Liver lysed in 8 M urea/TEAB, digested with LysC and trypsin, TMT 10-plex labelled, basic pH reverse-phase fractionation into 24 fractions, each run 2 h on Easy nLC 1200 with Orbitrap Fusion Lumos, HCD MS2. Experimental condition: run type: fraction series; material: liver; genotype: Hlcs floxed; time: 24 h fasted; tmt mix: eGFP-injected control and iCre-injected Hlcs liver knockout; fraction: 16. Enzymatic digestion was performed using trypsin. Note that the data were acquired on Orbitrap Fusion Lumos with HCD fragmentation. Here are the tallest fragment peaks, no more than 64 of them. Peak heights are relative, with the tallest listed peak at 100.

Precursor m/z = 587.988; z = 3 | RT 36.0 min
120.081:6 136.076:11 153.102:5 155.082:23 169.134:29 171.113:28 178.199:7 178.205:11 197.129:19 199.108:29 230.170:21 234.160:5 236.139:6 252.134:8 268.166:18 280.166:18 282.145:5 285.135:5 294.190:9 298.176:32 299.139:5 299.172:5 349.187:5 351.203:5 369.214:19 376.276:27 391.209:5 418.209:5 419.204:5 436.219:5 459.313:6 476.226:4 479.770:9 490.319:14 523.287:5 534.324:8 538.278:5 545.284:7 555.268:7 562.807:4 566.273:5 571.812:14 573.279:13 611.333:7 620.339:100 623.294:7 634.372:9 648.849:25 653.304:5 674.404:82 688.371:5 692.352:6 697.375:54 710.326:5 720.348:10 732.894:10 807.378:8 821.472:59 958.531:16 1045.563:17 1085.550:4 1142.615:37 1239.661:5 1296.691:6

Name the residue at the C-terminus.
It is lysine (K).

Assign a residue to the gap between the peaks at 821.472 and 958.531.
With a residue mass of 137.059, histidine (H) matches the gap of 137.059.

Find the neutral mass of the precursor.
Computed: 1760.942 Da. Method: (m/z − 1.00728) × 3.

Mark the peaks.
* 376.276 = y1
* 490.319 = y2
* 294.190 = y3²⁺
* 674.404 = y4
* 821.472 = y5
* 958.531 = y6
* 479.770 = y6²⁺
* 1045.563 = y7
* 1142.615 = y8
* 571.812 = y8²⁺
* 1239.661 = y9
* 1296.691 = y10
* 648.849 = y10²⁺
* 697.375 = y11²⁺
* 732.894 = y12²⁺
* 199.108 = b2
* 298.176 = b3
* 369.214 = b4
* 523.287 = b6
* 620.339 = b7
* 562.807 = y8-H2O²⁺
* 611.333 = y9-H2O²⁺
* 688.371 = y11-H2O²⁺
* 280.166 = b3-H2O
* 351.203 = b4-H2O
* 171.113 = a2
* 155.082 = int PG
* 169.134 = int PV-CO
* 197.129 = int PV
* 252.134 = int PGP
* 268.166 = int PVA
* 282.145 = int PPS
* 285.135 = int HF
* 349.187 = int PGPP
* 419.204 = int PPSH
* 436.219 = int PGPPS
* 566.273 = int PPSHF
* 573.279 = int PGPPSH
* 653.304 = int PPSHFS
* 120.081 = F immonium
* 230.170 = intact tag

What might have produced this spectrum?
1. TPVAPGPPSHFSPNK[TMT6plex] (99%)

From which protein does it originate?
E3 ubiquitin/ISG15 ligase TRIM25 (Trim25, Q61510), residues 393 to 407.

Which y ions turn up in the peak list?
y1, y2, y3, y4, y5, y6, y7, y8, y9, y10, y11 and y12.

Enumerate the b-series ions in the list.
b2, b3, b4, b6 and b7.